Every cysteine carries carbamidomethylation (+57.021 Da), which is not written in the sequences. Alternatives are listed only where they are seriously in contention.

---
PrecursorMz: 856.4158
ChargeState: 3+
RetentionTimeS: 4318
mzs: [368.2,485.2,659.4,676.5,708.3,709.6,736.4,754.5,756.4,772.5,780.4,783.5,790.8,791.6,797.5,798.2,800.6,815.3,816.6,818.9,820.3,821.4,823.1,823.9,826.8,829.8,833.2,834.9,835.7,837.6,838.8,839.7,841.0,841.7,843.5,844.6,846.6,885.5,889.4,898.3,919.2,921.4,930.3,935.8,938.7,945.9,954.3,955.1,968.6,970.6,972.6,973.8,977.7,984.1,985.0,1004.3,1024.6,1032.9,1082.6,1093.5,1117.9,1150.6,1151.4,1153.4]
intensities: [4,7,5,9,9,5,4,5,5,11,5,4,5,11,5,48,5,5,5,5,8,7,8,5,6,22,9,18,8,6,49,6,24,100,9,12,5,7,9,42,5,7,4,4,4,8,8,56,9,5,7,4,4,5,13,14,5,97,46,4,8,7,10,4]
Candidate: SGSTAVGVLISPQ[+0.9840]HTYFINCGDSR
ID confidence: 0.90
Alternative assignments: none
PTMs: deamidation on Q13
Theoretical neutral mass: 2566.2122 Da
Error: +5.2 ppm
Matched intensity: 56%
Bonds covered: 9 of 23
Organism: Mus musculus
Neutral mass: 2566.226 Da
Order not shown by the fragments: S1-T4, G7-V8, P12-Y16, F17-I18, N19-R24
Annotation: 659.4 [b8], 708.3 [y6], 754.5 [b9-H2O], 772.5 [b9], 791.6 [b16-H2O 2+], 798.2 [y13 2+], 800.6 [b16 2+], 833.2 [y14-H2O 2+], 841.7 [y14 2+], 885.5 [b10], 889.4 [y15-H2O 2+], 898.3 [y15 2+], 955.1 [y16 2+], 968.6 [y8], 972.6 [b11], 1032.9 [y18 2+], 1082.6 [y19 2+], 1117.9 [y20 2+]

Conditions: The biological source of the sample is Mus musculus. Digestion was done with trypsin. Acquisition: CID on LTQ Orbitrap Elite. Fragments were measured at unit resolution, so match them within 0.5 m/z.